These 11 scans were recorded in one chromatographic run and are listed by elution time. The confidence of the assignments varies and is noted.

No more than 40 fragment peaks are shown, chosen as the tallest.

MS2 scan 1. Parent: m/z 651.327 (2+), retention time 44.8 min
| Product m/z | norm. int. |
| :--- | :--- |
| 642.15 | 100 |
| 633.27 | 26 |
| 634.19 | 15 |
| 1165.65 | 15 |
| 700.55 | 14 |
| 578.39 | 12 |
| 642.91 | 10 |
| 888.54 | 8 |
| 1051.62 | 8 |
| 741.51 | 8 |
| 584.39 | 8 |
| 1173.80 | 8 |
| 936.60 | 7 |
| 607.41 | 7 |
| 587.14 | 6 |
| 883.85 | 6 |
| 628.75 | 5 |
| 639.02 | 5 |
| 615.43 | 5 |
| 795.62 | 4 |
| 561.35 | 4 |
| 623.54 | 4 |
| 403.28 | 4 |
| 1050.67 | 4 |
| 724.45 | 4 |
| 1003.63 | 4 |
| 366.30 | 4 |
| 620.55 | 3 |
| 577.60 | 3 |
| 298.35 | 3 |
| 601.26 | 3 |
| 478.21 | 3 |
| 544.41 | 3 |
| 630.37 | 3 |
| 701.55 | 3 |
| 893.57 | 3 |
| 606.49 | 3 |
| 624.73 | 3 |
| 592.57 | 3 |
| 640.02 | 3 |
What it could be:
#1 K(+8)NYFYPDNPK(+8) (secure)
Observed mass: 1300.639 Da
Order taken from the database: P6-D7, P9-K10
Peak labels: 366.30 is y3, 544.41 is b4-NH3, 578.39 is y5, 642.15 is precursor-H2O(2+), 741.51 is y6, 888.54 is y7, 936.60 is b7, 1050.67 is b8, 1051.62 is y8, 1165.65 is y9

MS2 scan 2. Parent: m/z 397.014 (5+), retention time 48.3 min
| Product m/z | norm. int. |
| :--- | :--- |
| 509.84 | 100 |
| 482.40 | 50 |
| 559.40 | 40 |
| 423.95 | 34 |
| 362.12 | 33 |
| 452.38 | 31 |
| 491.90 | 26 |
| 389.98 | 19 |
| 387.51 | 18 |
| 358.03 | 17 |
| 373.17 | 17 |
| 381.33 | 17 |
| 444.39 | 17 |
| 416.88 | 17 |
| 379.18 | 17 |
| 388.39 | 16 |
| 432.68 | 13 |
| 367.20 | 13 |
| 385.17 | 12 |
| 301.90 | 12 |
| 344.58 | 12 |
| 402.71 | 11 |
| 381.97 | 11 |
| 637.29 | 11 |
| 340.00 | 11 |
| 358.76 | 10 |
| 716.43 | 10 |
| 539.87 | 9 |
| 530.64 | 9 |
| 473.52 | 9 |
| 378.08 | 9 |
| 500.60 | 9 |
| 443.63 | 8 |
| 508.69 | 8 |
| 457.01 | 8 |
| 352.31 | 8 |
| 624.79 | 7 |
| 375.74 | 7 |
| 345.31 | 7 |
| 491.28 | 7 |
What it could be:
#1 QGTHLPVMVDVTHSTGR(+10)K(+8) (probable)
Observed mass: 1980.034 Da
Order taken from the database: Q1-V7, V11-T12, H13-T15, G16-K18
Peak labels: 352.31 is y6(2+), 378.08 is y3, 423.95 is b4 or b8-H2O(2+), 432.68 is b8(2+), 452.38 is y8(2+), 482.40 is b9(2+) or y13(3+), 509.84 is y9(2+), 539.87 is b10(2+), 559.40 is y10(2+), 624.79 is y11(2+)

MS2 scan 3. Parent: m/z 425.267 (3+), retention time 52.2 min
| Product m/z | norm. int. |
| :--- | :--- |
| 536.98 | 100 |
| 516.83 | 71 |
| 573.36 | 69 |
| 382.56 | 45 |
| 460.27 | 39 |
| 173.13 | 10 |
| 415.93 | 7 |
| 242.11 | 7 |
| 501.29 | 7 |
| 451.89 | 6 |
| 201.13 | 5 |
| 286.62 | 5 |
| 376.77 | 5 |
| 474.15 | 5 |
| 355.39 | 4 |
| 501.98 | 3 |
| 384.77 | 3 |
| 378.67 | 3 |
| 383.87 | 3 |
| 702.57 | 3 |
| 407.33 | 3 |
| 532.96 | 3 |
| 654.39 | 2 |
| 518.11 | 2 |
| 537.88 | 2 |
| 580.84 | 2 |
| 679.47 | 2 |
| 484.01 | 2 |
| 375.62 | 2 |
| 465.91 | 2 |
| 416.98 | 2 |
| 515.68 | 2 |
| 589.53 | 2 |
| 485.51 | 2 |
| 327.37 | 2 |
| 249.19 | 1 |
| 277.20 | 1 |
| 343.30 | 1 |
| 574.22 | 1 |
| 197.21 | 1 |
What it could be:
#1 GAIIYAISPK(+8)PK(+8) (secure)
Observed mass: 1272.779 Da
Order taken from the database: G1-A2, Y5-I7, S8-K12
Peak labels: 242.11 is b3, 355.39 is b4, 382.56 is y10(3+), 460.27 is y8(2+), 516.83 is y9(2+), 573.36 is y10(2+), 702.57 is b7

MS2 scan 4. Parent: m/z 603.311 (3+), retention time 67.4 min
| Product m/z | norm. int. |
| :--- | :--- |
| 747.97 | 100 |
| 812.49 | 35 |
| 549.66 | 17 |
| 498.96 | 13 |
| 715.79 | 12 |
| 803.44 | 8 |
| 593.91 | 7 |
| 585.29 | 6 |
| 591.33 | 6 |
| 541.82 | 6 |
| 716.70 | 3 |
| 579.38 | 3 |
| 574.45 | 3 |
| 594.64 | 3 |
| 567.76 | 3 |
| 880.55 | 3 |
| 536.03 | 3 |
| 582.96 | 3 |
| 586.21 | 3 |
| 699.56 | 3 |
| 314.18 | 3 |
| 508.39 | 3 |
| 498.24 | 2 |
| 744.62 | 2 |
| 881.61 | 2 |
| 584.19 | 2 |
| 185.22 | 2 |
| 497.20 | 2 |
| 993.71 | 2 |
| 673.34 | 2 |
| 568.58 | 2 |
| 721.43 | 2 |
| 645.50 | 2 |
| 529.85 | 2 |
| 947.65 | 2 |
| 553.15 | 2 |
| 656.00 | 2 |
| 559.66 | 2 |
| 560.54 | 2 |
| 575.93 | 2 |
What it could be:
#1 ALEPSIVGQEHYEVAR(+10) (probable)
Observed mass: 1806.911 Da
Order taken from the database: A1-E3, I6-V7, G8-R16
Peak labels: 314.18 is b3, 498.24 is b5, 498.96 is y13(3+), 549.66 is y9(2+), 699.56 is y12(2+), 747.97 is y13(2+), 812.49 is y14(2+) or b15(2+)

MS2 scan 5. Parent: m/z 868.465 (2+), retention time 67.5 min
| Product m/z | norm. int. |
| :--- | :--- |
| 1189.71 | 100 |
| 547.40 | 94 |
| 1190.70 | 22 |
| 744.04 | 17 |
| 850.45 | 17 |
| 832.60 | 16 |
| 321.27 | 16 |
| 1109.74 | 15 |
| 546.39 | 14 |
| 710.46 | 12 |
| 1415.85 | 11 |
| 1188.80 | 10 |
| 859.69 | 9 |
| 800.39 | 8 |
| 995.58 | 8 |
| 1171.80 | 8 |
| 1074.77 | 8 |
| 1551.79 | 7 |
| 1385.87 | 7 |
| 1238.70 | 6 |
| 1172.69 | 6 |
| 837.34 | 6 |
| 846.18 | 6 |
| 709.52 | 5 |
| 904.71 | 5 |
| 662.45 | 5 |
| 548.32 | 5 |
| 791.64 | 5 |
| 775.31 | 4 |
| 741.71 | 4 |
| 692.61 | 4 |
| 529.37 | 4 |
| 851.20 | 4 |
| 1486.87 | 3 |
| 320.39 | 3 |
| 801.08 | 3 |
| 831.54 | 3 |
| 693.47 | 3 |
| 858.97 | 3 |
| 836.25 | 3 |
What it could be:
#1 K(+8)LTFENYGLDPEK(+8)R(+10) (secure)
Observed mass: 1734.915 Da
Order taken from the database: P11-E12
Peak labels: 321.27 is y2, 529.37 is y4-H2O, 546.39 is y9-H2O(2+), 547.40 is y4, 548.32 is y4 isotope, 662.45 is y5, 741.71 is b6, 744.04 is y12(2+), 775.31 is y6, 791.64 is y13-H2O(2+), 800.39 is y13(2+), 832.60 is y7, 859.69 is precursor-H2O(2+), 904.71 is b7, 995.58 is y8, 1074.77 is b9, 1109.74 is y9, 1171.80 is b10-H2O, 1189.71 is b10, 1190.70 is b10 isotope, 1238.70 is y10, 1385.87 is y11, 1415.85 is b12, 1486.87 is y12, 1551.79 is b13

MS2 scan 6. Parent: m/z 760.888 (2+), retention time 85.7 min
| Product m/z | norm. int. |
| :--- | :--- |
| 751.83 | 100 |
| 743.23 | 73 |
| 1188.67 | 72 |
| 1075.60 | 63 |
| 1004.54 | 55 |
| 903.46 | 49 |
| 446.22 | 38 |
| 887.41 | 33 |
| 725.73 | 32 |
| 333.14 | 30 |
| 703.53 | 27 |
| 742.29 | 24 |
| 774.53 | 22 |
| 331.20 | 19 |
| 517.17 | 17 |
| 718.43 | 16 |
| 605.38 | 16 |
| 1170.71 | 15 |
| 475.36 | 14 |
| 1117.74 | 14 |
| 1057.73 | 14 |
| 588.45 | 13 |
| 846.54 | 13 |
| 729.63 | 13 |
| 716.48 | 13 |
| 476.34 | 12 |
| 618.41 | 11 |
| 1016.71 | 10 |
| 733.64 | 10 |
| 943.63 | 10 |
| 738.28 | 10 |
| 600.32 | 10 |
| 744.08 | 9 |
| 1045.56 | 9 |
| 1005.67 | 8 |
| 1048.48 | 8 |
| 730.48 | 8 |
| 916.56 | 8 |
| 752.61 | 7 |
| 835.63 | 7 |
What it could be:
#1 (cam)-FQLATGQLEETAR (favoured)
Observed mass: 1519.761 Da
Peak labels: 333.14 is b2, 446.22 is b3, 517.17 is b4, 600.32 is b5-H2O, 605.38 is y5, 618.41 is b5, 718.43 is y6, 751.83 is precursor-H2O(2+), 846.54 is y7, 903.46 is y8, 916.56 is b8, 1004.54 is y9, 1005.67 is y9 isotope, 1045.56 is b9, 1075.60 is y10, 1170.71 is y11-H2O, 1188.67 is y11

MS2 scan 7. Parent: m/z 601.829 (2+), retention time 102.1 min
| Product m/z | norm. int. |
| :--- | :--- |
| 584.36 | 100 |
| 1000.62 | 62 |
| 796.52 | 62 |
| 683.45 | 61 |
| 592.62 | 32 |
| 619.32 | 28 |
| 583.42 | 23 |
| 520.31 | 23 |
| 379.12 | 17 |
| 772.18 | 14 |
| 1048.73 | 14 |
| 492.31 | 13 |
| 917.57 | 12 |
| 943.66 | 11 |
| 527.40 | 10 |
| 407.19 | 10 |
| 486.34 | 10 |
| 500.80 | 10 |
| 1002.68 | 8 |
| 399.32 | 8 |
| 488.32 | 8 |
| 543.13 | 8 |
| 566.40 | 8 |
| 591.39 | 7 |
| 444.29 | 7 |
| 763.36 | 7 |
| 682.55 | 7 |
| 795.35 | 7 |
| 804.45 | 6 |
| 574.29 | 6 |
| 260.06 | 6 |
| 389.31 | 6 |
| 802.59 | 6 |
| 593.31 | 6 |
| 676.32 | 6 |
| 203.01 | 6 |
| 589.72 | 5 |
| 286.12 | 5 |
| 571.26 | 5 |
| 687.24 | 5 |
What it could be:
#1 AMGFLVGQIMK(+8) (secure)
Observed mass: 1201.643 Da
Order taken from the database: A1-M2
Peak labels: 203.01 is b2, 260.06 is b3, 286.12 is y2, 379.12 is a4, 389.31 is b4-H2O, 399.32 is y3, 407.19 is b4, 492.31 is a5, 500.80 is y9(2+), 520.31 is b5, 527.40 is y4, 584.36 is y5, 591.39 is a6, 592.62 is precursor-H2O(2+), 619.32 is b6, 676.32 is b7, 683.45 is y6, 796.52 is y7, 804.45 is b8, 917.57 is b9, 943.66 is y8, 1000.62 is y9, 1048.73 is b10

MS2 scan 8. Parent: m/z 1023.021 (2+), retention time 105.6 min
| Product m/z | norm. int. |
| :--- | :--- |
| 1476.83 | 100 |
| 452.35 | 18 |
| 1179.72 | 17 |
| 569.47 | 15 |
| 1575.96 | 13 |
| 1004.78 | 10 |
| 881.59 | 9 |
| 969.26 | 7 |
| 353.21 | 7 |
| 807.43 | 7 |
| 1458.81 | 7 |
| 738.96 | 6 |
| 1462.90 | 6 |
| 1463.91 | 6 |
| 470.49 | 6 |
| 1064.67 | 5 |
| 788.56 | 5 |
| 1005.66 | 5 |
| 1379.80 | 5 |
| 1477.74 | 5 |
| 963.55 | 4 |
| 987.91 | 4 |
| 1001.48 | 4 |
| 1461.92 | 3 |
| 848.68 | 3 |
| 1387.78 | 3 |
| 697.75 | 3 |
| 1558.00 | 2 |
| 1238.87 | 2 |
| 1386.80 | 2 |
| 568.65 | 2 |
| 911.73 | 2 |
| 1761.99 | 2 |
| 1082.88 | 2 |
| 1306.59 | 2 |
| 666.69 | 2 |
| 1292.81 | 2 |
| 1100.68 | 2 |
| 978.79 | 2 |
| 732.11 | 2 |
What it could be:
#1 (cam)-LISVVPSIDTGVC(cam)DQQTR (favoured)
Observed mass: 2044.027 Da
Peak labels: 452.35 is b4-H2O, 470.49 is b4, 569.47 is b5, 666.69 is b6, 738.96 is y13(2+), 788.56 is y14(2+), 807.43 is y6, 848.68 is b8-H2O, 881.59 is y16(2+), 963.55 is y8, 1082.88 is b10, 1179.72 is y10, 1238.87 is b12, 1292.81 is y11, 1379.80 is y12, 1458.81 is y13-H2O, 1476.83 is y13, 1477.74 is y13 isotope, 1558.00 is y14-H2O, 1575.96 is y14, 1761.99 is y16

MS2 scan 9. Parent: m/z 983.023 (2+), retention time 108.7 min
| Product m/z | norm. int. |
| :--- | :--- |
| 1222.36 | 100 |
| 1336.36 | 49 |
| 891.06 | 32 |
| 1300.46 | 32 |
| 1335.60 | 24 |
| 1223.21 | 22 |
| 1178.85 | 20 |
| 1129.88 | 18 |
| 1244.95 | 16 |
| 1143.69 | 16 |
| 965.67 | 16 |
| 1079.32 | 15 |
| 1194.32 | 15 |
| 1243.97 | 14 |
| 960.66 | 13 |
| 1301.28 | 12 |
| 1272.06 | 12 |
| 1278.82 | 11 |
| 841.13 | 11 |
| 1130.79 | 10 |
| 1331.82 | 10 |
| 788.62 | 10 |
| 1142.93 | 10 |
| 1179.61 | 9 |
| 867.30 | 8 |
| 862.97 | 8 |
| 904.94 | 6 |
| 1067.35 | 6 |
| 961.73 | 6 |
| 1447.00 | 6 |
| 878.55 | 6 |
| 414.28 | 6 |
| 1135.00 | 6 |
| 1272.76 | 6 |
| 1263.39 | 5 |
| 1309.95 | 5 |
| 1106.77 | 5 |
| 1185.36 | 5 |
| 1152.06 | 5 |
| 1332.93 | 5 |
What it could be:
#1 GNISFDSNGIGDWVIVK(+8)K(+8) (probable)
Observed mass: 1964.031 Da
Order taken from the database: G1-I3, S4-F5, G9-I10, G11-D12, W13-K18
Peak labels: 788.62 is y6, 841.13 is y15(2+), 960.66 is y8, 961.73 is y8 isotope, 1130.79 is y10, 1244.95 is y11, 1331.82 is y12, 1332.93 is y12 isotope, 1447.00 is y13

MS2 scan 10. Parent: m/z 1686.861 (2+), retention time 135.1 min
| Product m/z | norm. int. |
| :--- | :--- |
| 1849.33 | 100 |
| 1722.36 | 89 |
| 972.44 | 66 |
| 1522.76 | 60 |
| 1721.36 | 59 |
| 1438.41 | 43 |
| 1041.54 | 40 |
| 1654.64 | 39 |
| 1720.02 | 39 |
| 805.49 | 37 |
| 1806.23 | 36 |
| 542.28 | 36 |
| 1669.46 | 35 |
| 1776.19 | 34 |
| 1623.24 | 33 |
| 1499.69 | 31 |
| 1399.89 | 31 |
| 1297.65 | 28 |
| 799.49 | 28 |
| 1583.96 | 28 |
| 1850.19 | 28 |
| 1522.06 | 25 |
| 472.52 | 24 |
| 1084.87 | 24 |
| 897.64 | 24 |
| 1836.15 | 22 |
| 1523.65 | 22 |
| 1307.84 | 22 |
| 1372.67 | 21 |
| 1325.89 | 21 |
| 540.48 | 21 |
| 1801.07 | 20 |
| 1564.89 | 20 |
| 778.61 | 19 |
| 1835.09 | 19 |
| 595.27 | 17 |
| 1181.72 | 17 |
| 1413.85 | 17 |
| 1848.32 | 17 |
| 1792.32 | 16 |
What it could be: no peptide assigned
Observed mass: 3371.707 Da

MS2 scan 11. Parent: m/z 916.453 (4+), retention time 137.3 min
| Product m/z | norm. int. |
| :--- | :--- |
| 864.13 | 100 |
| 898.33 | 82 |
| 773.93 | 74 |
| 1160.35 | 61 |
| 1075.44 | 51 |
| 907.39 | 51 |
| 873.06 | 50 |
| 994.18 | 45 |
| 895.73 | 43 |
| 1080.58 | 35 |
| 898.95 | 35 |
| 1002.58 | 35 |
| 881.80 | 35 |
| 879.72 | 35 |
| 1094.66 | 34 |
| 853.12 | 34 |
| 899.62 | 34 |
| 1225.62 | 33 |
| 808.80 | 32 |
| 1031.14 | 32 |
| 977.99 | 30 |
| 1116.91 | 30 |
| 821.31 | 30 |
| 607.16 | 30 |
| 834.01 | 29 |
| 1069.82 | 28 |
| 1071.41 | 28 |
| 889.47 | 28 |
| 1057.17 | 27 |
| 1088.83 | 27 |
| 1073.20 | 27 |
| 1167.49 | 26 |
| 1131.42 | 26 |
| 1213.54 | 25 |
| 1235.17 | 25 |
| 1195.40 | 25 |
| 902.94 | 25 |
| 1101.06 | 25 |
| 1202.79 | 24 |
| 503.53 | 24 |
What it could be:
#1 FVQAFHSSSFTHENGIPVYLGMPMGIVFEVEGK(+8) (probable)
Observed mass: 3661.783 Da
Order taken from the database: F1-A4, F5-T11, H12-G15, P17-L20, P23-K33
Peak labels: 773.93 is b21(3+), 808.80 is y22(3+), 895.73 is b16(2+), 994.18 is y18(2+), 1073.20 is y29(3+), 1075.44 is b19(2+) or b29(3+), 1131.42 is b20(2+), 1160.35 is b21(2+), 1213.54 is y11, 1225.62 is b22(2+)

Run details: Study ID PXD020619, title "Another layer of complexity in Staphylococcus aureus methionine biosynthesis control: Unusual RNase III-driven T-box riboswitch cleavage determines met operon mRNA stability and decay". The analysed material came from Staphylococcus aureus subsp. aureus str. Newman. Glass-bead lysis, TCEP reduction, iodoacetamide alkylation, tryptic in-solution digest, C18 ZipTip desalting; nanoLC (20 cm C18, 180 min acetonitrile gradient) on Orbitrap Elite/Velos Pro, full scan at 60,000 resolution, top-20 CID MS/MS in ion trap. Protein digestion was performed with trypsin. How were the ions fragmented? By CID. The fragment scans are low resolution (about ±0.5 m/z).